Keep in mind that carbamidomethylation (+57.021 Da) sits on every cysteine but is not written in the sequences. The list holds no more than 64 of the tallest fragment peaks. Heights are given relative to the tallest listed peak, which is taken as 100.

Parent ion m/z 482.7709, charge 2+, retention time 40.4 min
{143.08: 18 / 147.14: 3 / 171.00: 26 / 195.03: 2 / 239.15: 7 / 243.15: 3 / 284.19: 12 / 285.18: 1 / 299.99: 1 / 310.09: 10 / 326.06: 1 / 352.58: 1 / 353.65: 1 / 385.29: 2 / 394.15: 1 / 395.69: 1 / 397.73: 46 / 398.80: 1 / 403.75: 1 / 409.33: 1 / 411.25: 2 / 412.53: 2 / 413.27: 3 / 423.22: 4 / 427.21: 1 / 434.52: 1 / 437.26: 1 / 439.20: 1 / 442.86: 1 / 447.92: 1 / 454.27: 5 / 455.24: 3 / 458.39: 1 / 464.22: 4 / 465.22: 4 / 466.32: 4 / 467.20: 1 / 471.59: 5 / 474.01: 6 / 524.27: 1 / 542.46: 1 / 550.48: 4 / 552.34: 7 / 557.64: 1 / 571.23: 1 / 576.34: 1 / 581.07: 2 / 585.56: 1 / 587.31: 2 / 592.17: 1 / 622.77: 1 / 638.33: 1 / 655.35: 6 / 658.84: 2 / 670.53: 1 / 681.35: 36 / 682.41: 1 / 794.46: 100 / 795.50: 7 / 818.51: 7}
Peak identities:
y1+: 147.14
y2+: 310.09
y3+: 423.22
y4+: 552.34
y5+: 681.35
y6+: 794.46
y6++: 397.73
y7++: 454.27
b2+: 171.00
b3+: 284.19
b4+: 413.27
b6+: 655.35
b7+: 818.51
a2+: 143.08
y5+ isotope: 682.41
y6+ isotope: 795.50
Top candidate: GILEEIYK
Probability correct: 99%
Modifications: none
Elemental formula: C45H73N9O14
Precursor error: -0.5 ppm
Matched intensity: 77%
Bonds covered: 7 of 7
Source protein: G domain-containing protein (Tb08.26A17.870, Q57XB3)
Residues: 155-162
Protein's organism: Trypanosoma brucei
Measured neutral mass: 963.527 Da
Order not shown by the fragments: none

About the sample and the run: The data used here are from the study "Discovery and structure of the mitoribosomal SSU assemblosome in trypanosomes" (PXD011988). The sample under study is from Trypanosoma brucei brucei TREU927. Experimental condition: strain: TREU927; material: affinity-purified mitoribosomal small subunit assembly intermediate. The proteins had been digested by trypsin. Spectra from LTQ Orbitrap Elite. Fragments were measured at unit resolution, so match them within 0.5 m/z.